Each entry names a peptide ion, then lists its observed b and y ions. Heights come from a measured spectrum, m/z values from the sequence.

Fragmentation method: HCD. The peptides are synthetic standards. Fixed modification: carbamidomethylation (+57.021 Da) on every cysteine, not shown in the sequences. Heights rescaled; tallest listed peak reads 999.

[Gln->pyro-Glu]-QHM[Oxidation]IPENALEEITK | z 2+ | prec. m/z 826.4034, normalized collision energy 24
mz[147.113]=20 <y1>
mz[248.160]=70 <y2>
mz[249.098]=100 <b2>
mz[361.245]=30 <y3>
mz[396.134]=609 <b3>
mz[490.287]=40 <y4>
mz[509.218]=729 <b4>
mz[572.298]=10 <y10++>
mz[619.330]=30 <y5>
mz[702.358]=20 <y12++>
mz[732.414]=20 <y6>
mz[735.313]=20 <b6>
mz[753.351]=20 <b13++>
mz[803.451]=20 <y7>
mz[849.356]=20 <b7>
mz[917.494]=30 <y8>
mz[920.393]=30 <b8>
mz[1033.477]=10 <b9>
mz[1046.536]=20 <y9>
mz[1143.589]=999 <y10>
mz[1162.520]=20 <b10>
mz[1256.673]=90 <y11>
mz[1291.562]=30 <b11>
mz[1403.709]=30 <y12>
mz[1404.646]=40 <b12>

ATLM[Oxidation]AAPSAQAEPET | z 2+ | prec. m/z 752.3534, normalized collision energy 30
mz[120.066]=10 <y1>
mz[249.108]=50 <y2>
mz[346.161]=999 <y3>
mz[433.212]=40 <b4>
mz[475.203]=30 <y4>
mz[504.249]=80 <b5>
mz[575.286]=140 <b6>
mz[674.299]=10 <y6>
mz[759.371]=20 <b8>
mz[830.408]=40 <b9>
mz[929.421]=70 <y9>
mz[958.466]=30 <b10>
mz[1029.503]=20 <b11>
mz[1158.546]=50 <b12>

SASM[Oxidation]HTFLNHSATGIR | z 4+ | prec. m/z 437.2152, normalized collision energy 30
mz[159.076]=599 <b2>
mz[175.119]=240 <y1>
mz[345.224]=110 <y3>
mz[371.204]=250 <y7++>
mz[428.225]=130 <y8++>
mz[451.906]=200 <y12+++>
mz[484.767]=160 <y9++>
mz[500.917]=30 <y13+++>
mz[517.309]=699 <y5>
mz[529.928]=340 <y14+++>
mz[553.607]=120 <y15+++>
mz[558.301]=200 <y10++>
mz[604.341]=999 <y6>
mz[608.825]=370 <y11++>
mz[677.355]=320 <y12++>
mz[741.400]=230 <y7>
mz[855.443]=130 <y8>
mz[968.527]=40 <y9>
mz[1115.596]=40 <y10>

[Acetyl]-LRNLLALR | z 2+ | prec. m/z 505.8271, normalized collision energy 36
mz[175.119]=999 <y1>
mz[288.203]=80 <y2>
mz[312.203]=130 <b2>
mz[359.240]=160 <y3>
mz[426.246]=100 <b3>
mz[472.324]=230 <y4>
mz[539.330]=170 <b4>
mz[585.408]=160 <y5>
mz[652.414]=190 <b5>
mz[699.451]=400 <y6>
mz[723.451]=529 <b6>
mz[836.535]=290 <b7>

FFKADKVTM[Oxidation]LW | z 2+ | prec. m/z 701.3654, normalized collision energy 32
mz[205.097]=999 <y1>
mz[295.144]=333 <b2>
mz[318.181]=592 <y2>
mz[423.239]=111 <b3>
mz[465.217]=74 <y3>
mz[494.276]=407 <b4>
mz[542.778]=259 <b9++>
mz[554.297]=518 <y9++>
mz[566.264]=111 <y4>
mz[599.320]=259 <b10++>
mz[609.303]=185 <b5>
mz[627.831]=111 <y10++>
mz[737.398]=148 <b6>
mz[793.428]=148 <y6>
mz[836.466]=185 <b7>
mz[908.455]=333 <y7>
mz[937.514]=222 <b8>
mz[979.492]=629 <y8>
mz[1084.550]=185 <b9>
mz[1107.587]=481 <y9>
mz[1197.634]=111 <b10>

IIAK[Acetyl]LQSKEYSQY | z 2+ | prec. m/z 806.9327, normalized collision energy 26
mz[182.081]=140 <y1>
mz[227.175]=749 <b2>
mz[298.213]=180 <b3>
mz[310.140]=440 <y2>
mz[355.234]=400 <b6++>
mz[397.172]=350 <y3>
mz[462.797]=60 <b8++>
mz[468.318]=889 <b4>
mz[527.319]=390 <b9++>
mz[560.235]=100 <y4>
mz[581.402]=460 <b5>
mz[608.850]=290 <b10++>
mz[652.366]=250 <b11++>
mz[658.330]=50 <y10++>
mz[689.278]=20 <y5>
mz[693.849]=100 <y11++>
mz[709.461]=300 <b6>
mz[716.396]=240 <b12++>
mz[750.391]=20 <y12++>
mz[796.493]=140 <b7>
mz[817.373]=270 <y6>
mz[904.405]=509 <y7>
mz[924.588]=120 <b8>
mz[1032.463]=639 <y8>
mz[1053.630]=739 <b9>
mz[1145.547]=789 <y9>
mz[1216.694]=999 <b10>
mz[1303.726]=470 <b11>
mz[1315.653]=260 <y10>
mz[1386.690]=569 <y11>
mz[1431.784]=50 <b12>

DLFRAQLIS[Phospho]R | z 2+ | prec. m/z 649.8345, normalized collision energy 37
mz[175.119]=440 <y1>
mz[229.118]=699 <b2>
mz[376.187]=90 <b3>
mz[532.288]=500 <b4>
mz[603.325]=230 <b5>
mz[731.383]=939 <b6>
mz[844.468]=999 <b7>
mz[957.552]=190 <b8>